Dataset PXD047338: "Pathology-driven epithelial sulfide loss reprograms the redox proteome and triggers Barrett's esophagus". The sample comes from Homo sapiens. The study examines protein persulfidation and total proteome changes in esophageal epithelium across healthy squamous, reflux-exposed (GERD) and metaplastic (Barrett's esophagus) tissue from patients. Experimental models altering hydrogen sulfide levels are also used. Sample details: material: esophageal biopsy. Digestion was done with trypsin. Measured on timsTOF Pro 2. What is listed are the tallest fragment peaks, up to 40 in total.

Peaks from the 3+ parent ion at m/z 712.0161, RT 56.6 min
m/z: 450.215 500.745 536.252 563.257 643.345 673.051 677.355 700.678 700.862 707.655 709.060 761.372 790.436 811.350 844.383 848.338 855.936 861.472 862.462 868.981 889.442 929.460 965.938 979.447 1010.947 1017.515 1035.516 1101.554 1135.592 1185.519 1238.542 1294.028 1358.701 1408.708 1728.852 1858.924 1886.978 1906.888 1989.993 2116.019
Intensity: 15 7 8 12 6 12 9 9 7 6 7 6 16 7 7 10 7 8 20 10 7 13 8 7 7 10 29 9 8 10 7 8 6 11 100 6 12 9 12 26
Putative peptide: GSGGEW[Oxidation]KGPQVSSALNLDTSK (25%) or GSGGEWKGP[Oxidation]QVSSALNLDTSK (10%) or none of these (65%)
The site of the modification is ambiguous.
Measured neutral mass: 2133.026 Da
Peak identities, taking the likeliest candidate: 450.215: y4; 677.355: y6; 790.436: y7; 861.472: y8; 1035.516: y10; 1989.993: y19; 1017.515: y10-H2O; 1858.924: y17-NH3; 929.460: y17-H2O++